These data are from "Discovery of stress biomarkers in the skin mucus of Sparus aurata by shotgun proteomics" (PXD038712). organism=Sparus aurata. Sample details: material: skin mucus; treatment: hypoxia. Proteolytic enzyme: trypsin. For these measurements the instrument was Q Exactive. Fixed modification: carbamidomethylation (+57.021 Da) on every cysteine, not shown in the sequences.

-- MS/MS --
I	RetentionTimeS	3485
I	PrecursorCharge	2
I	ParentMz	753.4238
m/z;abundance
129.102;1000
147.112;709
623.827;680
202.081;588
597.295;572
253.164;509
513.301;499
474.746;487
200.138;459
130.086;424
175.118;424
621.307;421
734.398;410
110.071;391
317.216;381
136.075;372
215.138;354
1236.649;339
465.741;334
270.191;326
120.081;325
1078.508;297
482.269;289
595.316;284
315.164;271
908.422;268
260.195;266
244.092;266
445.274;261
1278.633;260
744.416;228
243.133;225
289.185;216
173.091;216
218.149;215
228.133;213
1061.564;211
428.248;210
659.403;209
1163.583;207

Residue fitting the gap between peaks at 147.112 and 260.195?
With a residue mass of 113.084, leucine or isoleucine (L/I) matches the gap of 113.083.

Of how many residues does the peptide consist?
13 residues.

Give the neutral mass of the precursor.
The neutral mass is 1504.833 Da, from (m/z − 1.00728) × 2.

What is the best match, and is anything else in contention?
IRPDDHITIQGLK
Estimated probability: 0.99
Alternatives: none in contention

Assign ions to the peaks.
147.112 is y1, 260.195 is y2, 317.216 is y3, 445.274 is y4, 659.403 is y6, 1236.649 is y11, 270.191 is b2, 482.269 is b4, 597.295 is b5, 474.746 is b8++, 1061.564 is b9, 595.316 is b10++, 623.827 is b11++, 129.102 is y1-H2O, 130.086 is y1-NH3, 428.248 is y4-NH3, 253.164 is b2-NH3, 465.741 is b8-H2O++, 744.416 is precursor-H2O++, 215.138 is internal IT, 110.071 is imm H

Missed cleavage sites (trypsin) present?
No missed cleavages.

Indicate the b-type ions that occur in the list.
b2, b4, b5, b8, b9, b10 and b11.